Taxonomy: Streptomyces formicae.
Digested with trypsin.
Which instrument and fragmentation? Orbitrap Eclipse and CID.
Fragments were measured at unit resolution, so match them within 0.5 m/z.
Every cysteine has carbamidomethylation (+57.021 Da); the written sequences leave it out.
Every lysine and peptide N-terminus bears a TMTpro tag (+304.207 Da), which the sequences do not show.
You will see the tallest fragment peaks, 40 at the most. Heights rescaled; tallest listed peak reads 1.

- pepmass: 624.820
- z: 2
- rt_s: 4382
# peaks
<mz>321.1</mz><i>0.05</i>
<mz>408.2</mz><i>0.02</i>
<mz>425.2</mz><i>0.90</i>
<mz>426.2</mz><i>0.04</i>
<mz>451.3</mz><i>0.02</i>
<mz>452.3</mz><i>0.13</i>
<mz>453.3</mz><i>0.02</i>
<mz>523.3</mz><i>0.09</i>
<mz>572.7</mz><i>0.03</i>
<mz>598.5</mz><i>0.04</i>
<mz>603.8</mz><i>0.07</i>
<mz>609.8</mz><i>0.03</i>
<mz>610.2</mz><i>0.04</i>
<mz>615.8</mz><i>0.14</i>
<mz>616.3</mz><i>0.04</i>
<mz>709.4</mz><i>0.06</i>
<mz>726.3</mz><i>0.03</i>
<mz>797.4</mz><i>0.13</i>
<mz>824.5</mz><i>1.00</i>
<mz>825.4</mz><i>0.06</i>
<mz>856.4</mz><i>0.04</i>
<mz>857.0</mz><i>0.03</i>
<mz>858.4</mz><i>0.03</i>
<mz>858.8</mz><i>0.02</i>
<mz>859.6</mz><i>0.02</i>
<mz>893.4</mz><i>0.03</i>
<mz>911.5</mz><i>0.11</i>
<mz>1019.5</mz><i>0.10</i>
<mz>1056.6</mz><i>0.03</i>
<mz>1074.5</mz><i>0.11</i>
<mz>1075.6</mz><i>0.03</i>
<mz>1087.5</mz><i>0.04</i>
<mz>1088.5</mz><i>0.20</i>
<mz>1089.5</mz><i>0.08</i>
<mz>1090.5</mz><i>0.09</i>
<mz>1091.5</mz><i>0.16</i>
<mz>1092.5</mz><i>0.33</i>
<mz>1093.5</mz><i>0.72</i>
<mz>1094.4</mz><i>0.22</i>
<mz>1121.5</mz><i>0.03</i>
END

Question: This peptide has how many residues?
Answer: 7 residues in total.

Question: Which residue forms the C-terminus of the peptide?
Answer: Arginine (R)

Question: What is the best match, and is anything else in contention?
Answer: FAWDSYR
Chance of being right: 99%
Alternatives: nothing close

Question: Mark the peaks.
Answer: 425.2 = y3, 726.3 = y5, 797.4 = y6, 452.3 = b1, 523.3 = b2, 709.4 = b3, 824.5 = b4, 911.5 = b5, 1074.5 = b6, 321.1 = y2-NH3, 408.2 = y3-NH3, 893.4 = b5-H2O, 1056.6 = b6-H2O, 615.8 = prec-H2O++, 426.2 = y3 iso1, 453.3 = b1 iso1, 825.4 = b4 iso1, 1075.6 = b6 iso1

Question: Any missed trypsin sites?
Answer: Count: 0.

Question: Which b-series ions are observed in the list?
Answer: b1, b2, b3, b4, b5 and b6.

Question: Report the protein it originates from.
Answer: Pyruvate, phosphate dikinase (KY5_2558, A0A291Q7S1), residues 141 to 147; number of other genes with the same peptide: 1.